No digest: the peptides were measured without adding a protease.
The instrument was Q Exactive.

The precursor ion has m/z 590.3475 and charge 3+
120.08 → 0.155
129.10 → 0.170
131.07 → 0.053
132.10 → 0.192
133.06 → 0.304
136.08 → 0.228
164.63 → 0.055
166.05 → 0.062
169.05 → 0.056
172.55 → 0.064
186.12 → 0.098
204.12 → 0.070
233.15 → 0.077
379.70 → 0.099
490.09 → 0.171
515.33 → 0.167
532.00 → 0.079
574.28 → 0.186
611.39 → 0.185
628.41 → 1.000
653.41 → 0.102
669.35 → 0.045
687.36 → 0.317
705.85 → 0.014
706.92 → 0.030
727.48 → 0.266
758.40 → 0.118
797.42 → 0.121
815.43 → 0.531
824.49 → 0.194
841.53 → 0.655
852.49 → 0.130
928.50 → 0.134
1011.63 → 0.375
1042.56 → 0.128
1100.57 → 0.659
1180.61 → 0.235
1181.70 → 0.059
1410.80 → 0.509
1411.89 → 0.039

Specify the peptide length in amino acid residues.
It contains 17 residues.

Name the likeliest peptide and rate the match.
- TKDAGTIAGLNVLRIIN	99%

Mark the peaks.
y1 at 133.06, y4 at 515.33, y5 at 628.41, y6 at 727.48, y7 at 841.53, y9 at 1011.63, b6 at 574.28, b7 at 687.36, b8 at 758.40, b8++ at 379.70, b9 at 815.43, b10 at 928.50, b11 at 1042.56, b14 at 1410.80, y5-NH3 at 611.39, y7-NH3 at 824.49, b7-H2O at 669.35, b9-H2O at 797.42

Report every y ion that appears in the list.
y1, y4, y5, y6, y7 and y9.